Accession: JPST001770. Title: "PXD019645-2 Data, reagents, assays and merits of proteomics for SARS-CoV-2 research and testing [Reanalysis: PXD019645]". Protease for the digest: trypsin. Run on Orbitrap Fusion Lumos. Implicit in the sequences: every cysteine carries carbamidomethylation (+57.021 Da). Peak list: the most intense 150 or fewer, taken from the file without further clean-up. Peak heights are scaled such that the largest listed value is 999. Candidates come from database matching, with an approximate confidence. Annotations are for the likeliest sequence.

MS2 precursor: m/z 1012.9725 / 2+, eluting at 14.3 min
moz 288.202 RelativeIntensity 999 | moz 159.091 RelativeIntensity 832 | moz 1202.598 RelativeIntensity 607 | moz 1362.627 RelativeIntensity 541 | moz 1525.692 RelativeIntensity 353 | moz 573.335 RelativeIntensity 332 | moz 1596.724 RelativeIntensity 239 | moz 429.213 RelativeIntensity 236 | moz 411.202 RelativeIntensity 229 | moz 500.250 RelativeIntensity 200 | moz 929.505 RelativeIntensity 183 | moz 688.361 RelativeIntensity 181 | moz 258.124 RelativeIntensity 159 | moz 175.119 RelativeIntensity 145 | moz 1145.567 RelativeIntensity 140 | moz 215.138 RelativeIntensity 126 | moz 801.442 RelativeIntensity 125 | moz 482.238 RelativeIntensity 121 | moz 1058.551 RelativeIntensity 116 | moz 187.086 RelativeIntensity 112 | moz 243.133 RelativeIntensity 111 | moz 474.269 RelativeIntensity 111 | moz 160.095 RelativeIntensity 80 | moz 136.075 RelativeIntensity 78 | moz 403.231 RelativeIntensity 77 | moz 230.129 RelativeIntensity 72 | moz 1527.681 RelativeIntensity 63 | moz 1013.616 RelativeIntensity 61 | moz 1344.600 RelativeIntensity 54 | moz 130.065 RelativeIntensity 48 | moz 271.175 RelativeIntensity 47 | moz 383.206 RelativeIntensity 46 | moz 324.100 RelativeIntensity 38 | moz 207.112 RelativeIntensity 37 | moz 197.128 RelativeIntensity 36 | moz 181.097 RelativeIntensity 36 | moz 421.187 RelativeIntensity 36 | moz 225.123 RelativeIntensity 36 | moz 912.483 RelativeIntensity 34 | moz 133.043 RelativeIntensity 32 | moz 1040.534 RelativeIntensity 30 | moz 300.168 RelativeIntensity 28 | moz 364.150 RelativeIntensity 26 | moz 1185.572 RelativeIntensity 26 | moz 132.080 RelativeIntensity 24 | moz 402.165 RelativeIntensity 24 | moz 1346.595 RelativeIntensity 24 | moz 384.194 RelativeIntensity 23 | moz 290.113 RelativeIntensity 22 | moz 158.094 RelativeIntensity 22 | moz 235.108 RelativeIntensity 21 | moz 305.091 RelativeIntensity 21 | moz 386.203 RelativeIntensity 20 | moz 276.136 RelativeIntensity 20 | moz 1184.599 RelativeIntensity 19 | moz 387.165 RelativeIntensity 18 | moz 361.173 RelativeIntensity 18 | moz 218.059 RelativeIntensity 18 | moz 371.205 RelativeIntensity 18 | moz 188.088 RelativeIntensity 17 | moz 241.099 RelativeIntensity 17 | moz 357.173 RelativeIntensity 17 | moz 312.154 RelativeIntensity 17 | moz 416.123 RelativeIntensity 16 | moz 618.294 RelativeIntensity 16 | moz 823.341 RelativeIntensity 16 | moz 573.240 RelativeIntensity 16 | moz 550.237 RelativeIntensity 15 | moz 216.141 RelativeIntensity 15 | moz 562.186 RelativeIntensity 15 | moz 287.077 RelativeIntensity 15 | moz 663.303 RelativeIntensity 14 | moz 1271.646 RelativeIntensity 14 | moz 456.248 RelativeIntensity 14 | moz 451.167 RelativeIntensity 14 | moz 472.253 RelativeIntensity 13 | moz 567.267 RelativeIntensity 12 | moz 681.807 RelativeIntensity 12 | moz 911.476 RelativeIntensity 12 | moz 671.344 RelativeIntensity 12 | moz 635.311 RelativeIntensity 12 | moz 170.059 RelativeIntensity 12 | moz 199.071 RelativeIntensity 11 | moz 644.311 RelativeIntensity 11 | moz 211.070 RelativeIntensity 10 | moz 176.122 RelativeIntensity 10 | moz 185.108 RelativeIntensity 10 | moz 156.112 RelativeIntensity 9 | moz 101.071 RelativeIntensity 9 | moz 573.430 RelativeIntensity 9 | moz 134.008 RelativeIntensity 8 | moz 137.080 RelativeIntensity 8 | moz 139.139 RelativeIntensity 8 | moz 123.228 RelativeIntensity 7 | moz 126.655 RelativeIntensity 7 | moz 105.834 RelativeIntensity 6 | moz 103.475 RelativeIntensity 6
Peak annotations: 175.119 is y1 +R, 288.202 is y2 +L, 403.231 is y3 +D, 474.269 is y4 +A, 573.335 is y5 +V, 688.361 is y6 +D, 801.442 is y7 +L, 929.505 is y8 +Q, 1058.551 is y9 +E, 1145.567 is y10 +S, 1202.598 is y11 +G, 1362.627 is y12 +C, 1525.692 is y13 +Y, 1596.724 is y14 +A, 243.133 is b2 +EL, 429.213 is b3 +W, 500.250 is b4 +A, 823.341 is b6 +YC, 158.094 is y1-NH3, 271.175 is y2-NH3, 386.203 is y3-NH3, 912.483 is y8-NH3, 1040.534 is y9-H2O, 1184.599 is y11-H2O, 1185.572 is y11-NH3, 225.123 is b2-H2O, 411.202 is b3-H2O, 482.238 is b4-H2O, 215.138 is a2, 472.253 is a4, 207.112 is int. AY-CO, 218.059 is int. CG, 230.129 is int. WA-CO, 235.108 is int. AY, 258.124 is int. WA, 300.168 is int. LW, 305.091 is int. CGS, 324.100 is int. YC, 357.173 is int. QLD, 371.205 is int. LWA, 421.187 is int. WAY, 101.071 is immonium Q, 133.043 is immonium C(cam), 136.075 is immonium Y, 159.091 is immonium W, 137.080 is immonium Y isotope, 160.095 is immonium W isotope, 176.122 is y1 isotope, 216.141 is a2 isotope
Best match: ELWAYCGSEQLDVADLR (high)
Mods: only the fixed ones | Error: -0.2 ppm | Intensity explained: 87% | Backbone bonds with an ion: 15 of 16 | Measured neutral mass: 2023.930 Da | Residues the ladder does not order: E1-L2